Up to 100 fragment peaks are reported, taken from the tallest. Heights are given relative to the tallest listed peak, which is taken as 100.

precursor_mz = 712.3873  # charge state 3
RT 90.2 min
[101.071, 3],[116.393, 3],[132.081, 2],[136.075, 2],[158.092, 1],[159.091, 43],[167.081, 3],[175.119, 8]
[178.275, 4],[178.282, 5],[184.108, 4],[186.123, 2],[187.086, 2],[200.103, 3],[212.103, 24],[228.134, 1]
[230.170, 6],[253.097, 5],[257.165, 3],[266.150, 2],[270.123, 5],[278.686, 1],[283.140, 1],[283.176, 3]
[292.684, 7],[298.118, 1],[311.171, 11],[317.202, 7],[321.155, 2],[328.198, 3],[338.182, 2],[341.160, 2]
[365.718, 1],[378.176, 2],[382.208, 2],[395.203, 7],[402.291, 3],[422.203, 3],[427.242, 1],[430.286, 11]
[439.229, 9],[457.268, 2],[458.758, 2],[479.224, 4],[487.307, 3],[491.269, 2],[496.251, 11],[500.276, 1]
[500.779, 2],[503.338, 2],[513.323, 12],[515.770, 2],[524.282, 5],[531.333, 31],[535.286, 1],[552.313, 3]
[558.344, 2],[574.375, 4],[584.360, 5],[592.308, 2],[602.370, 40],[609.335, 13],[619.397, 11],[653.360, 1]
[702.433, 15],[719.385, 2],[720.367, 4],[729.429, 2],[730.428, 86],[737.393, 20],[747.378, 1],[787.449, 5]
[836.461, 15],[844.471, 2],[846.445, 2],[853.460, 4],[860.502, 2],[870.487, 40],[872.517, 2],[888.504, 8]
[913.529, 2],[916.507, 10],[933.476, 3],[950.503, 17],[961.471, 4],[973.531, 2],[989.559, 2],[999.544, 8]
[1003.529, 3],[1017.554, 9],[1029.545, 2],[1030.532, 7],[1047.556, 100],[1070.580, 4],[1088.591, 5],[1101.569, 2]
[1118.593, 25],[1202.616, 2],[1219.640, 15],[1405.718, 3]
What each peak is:
m/z 175.119: y1
m/z 338.182: y2
m/z 395.203: y3
m/z 496.251: y4
m/z 609.335: y5
m/z 737.393: y6
m/z 836.461: y7
m/z 950.503: y8
m/z 1047.556: y9
m/z 524.282: y9 2+
m/z 1118.593: y10
m/z 1219.640: y11
m/z 1405.718: y12
m/z 317.202: b1
m/z 430.286: b2
m/z 531.333: b3
m/z 602.370: b4
m/z 730.428: b5
m/z 916.507: b6
m/z 1017.554: b7
m/z 1088.591: b8
m/z 158.092: y1-NH3
m/z 321.155: y2-NH3
m/z 378.176: y3-NH3
m/z 479.224: y4-NH3
m/z 592.308: y5-NH3
m/z 719.385: y6-H2O
m/z 720.367: y6-NH3
m/z 933.476: y8-NH3
m/z 1029.545: y9-H2O
m/z 1030.532: y9-NH3
m/z 515.770: y9-NH3 2+
m/z 1101.569: y10-NH3
m/z 1202.616: y11-NH3
m/z 513.323: b3-H2O
m/z 584.360: b4-H2O
m/z 999.544: b7-H2O
m/z 1070.580: b8-H2O
m/z 402.291: a2
m/z 503.338: a3
m/z 574.375: a4
m/z 702.433: a5
m/z 989.559: a7
m/z 184.108: internal-PN-CO
m/z 200.103: internal-AQ
m/z 212.103: internal-PN
m/z 228.134: internal-VQ
m/z 283.140: internal-APN
m/z 311.171: internal-PNV
m/z 382.208: internal-APNV
m/z 439.229: internal-PNVQ
m/z 552.313: internal-PNVQL
m/z 653.360: internal-PNVQLT
m/z 101.071: imm(Q)
m/z 136.075: imm(Y)
m/z 159.091: imm(W)
m/z 230.170: intact tag
Ranking:
- [TMT6plex]-SLTAQWTAPNVQLTGYR, 99%
Modifications: a TMT 6/10/11-plex tag on the N-terminus
Precursor mass error: +1.3 ppm
Bond coverage: 16 of 16
Precursor neutral mass: 2134.140 Da
Order not fixed by the main ion series: none

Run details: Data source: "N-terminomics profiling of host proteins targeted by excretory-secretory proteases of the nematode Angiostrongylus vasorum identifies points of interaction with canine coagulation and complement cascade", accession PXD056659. The study covers Canis lupus familiaris and Angiostrongylus vasorum. For digestion, trypsin was used. Mass spectrometer Orbitrap Fusion Lumos, fragmentation HCD.